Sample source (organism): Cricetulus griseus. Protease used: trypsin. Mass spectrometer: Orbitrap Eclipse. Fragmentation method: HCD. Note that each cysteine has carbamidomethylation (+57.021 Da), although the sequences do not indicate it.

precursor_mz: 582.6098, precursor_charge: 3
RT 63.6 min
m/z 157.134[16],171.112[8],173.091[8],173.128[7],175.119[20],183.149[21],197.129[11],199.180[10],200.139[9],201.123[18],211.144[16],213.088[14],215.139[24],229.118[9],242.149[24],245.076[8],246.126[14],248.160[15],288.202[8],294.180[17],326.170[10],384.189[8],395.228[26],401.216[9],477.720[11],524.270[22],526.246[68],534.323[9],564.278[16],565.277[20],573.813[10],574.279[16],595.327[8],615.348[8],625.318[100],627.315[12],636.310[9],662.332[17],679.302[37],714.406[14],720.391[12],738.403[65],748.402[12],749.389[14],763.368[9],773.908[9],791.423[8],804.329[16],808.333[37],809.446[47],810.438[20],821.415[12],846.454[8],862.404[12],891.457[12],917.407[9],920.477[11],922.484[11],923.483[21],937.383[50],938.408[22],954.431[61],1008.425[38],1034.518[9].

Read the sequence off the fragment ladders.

For precursor m/z 582.6098 and charge 3+: neutral mass 1744.808 Da.

Starting from water plus a proton (19.018), the y series reads from the C-terminus:
y2 294.180: +275.162 = a gap, perhaps F + K
y3 395.228: +101.048 = T
y4 524.270: +129.042 = E
y5 625.318: +101.048 = T
y6 738.403: +113.085 = L/I
y7 809.446: +71.043 = A
Subtract the last y ion from the whole peptide (MH+): 936.37 = residues left unassigned

b fragments, read from the N-terminus, starting with one proton (1.007):
b(n) 401.216: +400.209 = residues left unassigned
b(n) 564.278: +163.062 = Y
b(n) 679.302: +115.024 = D
b(n) 937.383: +258.081 = maybe E + E
b(n) 1008.425: +71.042 = A

That gives [400.209 Da]YD[258.081 Da]ALTET[275.162 Da]; these steps do not settle the rest. Mass does not tell L from I, so L stands for either.

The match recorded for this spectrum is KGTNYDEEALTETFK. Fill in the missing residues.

The gap of 400.209 is KGTN, calculated 400.207.
The gap of 258.081 is EE, calculated 258.085.
The gap of 275.162 is FK, calculated 275.163.
Peptide mass: 1744.816 Da (calculated).

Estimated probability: 0.99
Assignments: 197.129 = internal LT-H2O, 215.139 = internal LT, 245.076 = internal DE, 294.180 = y(2), 384.189 = b(4)-NH3, 395.228 = y(3), 401.216 = b(4), 524.270 = y(4), 564.278 = b(5), 625.318 = y(5), 679.302 = b(6), 720.391 = y(6)-H2O, 738.403 = y(6), 791.423 = y(7)-H2O, 809.446 = y(7), 920.477 = y(8)-H2O, 937.383 = b(8), 1008.425 = b(9)